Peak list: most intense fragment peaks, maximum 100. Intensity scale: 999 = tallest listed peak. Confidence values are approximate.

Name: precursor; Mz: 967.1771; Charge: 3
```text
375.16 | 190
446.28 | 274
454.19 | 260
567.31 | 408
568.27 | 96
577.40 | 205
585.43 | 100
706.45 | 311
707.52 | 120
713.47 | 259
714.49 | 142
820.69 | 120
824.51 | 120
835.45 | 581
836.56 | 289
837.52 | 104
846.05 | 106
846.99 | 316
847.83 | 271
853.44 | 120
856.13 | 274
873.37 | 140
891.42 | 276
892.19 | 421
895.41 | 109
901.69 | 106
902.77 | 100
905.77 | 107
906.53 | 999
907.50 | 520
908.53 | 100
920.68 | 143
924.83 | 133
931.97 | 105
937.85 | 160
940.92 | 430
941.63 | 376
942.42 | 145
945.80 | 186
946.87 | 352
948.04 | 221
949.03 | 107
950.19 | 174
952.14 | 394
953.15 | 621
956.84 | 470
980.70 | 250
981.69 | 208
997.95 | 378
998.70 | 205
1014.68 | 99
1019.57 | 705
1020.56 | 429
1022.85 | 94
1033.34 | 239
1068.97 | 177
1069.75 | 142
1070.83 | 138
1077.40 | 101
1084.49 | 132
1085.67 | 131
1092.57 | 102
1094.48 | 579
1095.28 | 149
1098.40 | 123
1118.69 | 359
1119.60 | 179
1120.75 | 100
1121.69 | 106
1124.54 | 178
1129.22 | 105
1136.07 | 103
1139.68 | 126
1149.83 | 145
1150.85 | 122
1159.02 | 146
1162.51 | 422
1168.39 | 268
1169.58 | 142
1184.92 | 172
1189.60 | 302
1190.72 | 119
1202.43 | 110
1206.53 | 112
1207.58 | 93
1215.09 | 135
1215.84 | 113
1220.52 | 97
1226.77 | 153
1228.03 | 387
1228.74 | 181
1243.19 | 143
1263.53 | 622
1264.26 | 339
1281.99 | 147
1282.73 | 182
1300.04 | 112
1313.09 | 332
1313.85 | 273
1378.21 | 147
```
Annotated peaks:
- 375.16: y3 +VEK
- 446.28: y4 +A
- 577.40: y5 +M
- 706.45: y6 +E
- 835.45: y7 +E
- 906.53: y8 +A
- 1019.57: y9 +L
- 1118.69: y10 +V
- 1189.60: y11 +A
- 1094.48: y21++
- 585.43: b5
- 713.47: b6 +K
- 980.70: b9 +PGL
- 820.69: b15++
- 856.13: b16++ +A
- 940.92: b18++ +AV
- 997.95: b19++ +L
- 1033.34: b20++ +A
- 1162.51: b22++ +EE
- 1228.03: b23++ +M
- 1263.53: b24++ +A
- 1313.09: b25++ +V
- 846.99: b16-H2O++
- 707.52: y6 isotope
- 714.49: b6 isotope
- 836.56: y7 isotope
- 907.50: y8 isotope
- 1020.56: y9 isotope
- 1119.60: y10 isotope
- 1190.72: y11 isotope
Top candidate: [Carbamyl]-IDLSLKPGLPAFQDTAAVLAEEMAVEK
Confidence: 50%

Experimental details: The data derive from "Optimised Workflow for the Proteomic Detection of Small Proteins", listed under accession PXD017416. Sampled organism(s): Bacillus subtilis subsp. subtilis str. 168. Experimental condition: strain: 168 trp+; material: cells; extract: Lys-C digest; method: LTQ Orbitrap Elite, CID. MS2 fragmentation method: CID. Fragment masses are of low resolution, good to about 0.5 m/z.